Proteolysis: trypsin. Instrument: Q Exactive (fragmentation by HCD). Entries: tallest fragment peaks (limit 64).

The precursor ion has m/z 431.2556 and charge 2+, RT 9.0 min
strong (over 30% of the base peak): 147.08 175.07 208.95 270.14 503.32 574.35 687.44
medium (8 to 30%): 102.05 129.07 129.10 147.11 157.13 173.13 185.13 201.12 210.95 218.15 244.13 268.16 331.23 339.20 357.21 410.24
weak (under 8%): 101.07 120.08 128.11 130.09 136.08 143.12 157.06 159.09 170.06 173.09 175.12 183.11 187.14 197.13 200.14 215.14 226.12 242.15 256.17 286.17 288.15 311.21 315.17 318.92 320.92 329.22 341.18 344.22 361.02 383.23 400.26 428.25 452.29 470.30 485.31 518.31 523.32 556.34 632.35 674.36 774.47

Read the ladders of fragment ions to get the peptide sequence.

Precursor record: m/z 431.2556 | charge 2+ | neutral mass 860.497 Da.

For the y series, read from the C-terminus and start from water plus a proton (19.018):
y1 147.11: +128.09 = K
y2 218.15: +71.04 = A
y3 331.23: +113.08 = L/I
y5 503.32: +172.09 = a gap that fits A + T (order open)
y6 574.35: +71.03 = A
y7 687.44: +113.09 = L/I
y8 774.47: +87.03 = S
What remains between the final y ion and the whole peptide (MH+)? 87.03 = S

b series, N-terminal end first, starting from the mass of a proton (1.007):
b2 175.07: +174.06 = possibly S + S
b3 288.15: +113.08 = L/I

These singly charged ions give only part of the sequence: SSLA[gap 172.09]LAK. Mass does not tell L from I, so L stands for either.

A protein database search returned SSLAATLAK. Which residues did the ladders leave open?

- AT: calculated 172.085, observed 172.09
The peptide's calculated mass is 860.497 Da.

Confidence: 99%
Annotated peaks: 129.10 -> y1-18 | 130.09 -> y1-17 | 147.08 -> a2 | 147.11 -> y1 | 157.06 -> b2-18 | 157.13 -> int(LA-28) | 173.09 -> int(AT) | 175.07 -> b2 | 185.13 -> int(LA) | 187.14 -> int(TL-28) | 197.13 -> int(TL-18) | 200.14 -> y2-18 | 201.12 -> y2-17 | 215.14 -> int(TL) | 218.15 -> y2 | 226.12 -> int(AAT-18) | 244.13 -> int(AAT) | 256.17 -> int(LAA) | 268.16 -> int(ATL-18) | 270.14 -> b3-18 | 286.17 -> int(ATL) | 288.15 -> b3 | 331.23 -> y3 | 341.18 -> b4-18 | 344.22 -> y7^2 | 357.21 -> int(LAAT) | 485.31 -> y5-18 | 503.32 -> y5 | 556.34 -> y6-18 | 574.35 -> y6 | 687.44 -> y7 | 774.47 -> y8